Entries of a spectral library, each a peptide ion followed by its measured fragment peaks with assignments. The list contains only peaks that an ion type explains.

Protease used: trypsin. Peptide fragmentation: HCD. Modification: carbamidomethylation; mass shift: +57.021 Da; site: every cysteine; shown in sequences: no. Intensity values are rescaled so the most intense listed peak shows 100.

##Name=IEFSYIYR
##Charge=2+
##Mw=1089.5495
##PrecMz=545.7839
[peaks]
120.081 | 37 = Imm-F; 136.076 | 24 = Imm-Y; 175.119 | 14 = y(1);
207.114 | 5 = int. FS-CO; 215.140 | 64 = a(2); 233.093 | 4 = int. SY-H2O;
235.109 | 4 = int. FS; 243.135 | 41 = b(2); 251.102 | 3 = int. SY;
321.157 | 7 = y(2)-NH3; 338.183 | 8 = y(2); 380.163 | 4 = int. FSY-H2O;
398.173 | 3 = int. FSY; 434.241 | 3 = y(3)-NH3; 451.267 | 9 = y(3);
614.330 | 17 = y(4); 701.362 | 45 = y(5); 830.425 | 4 = y(6)-H2O;
848.432 | 100 = y(6); 959.464 | 6 = y(7)-H2O; 977.476 | 44 = y(7)
//
Reliability: high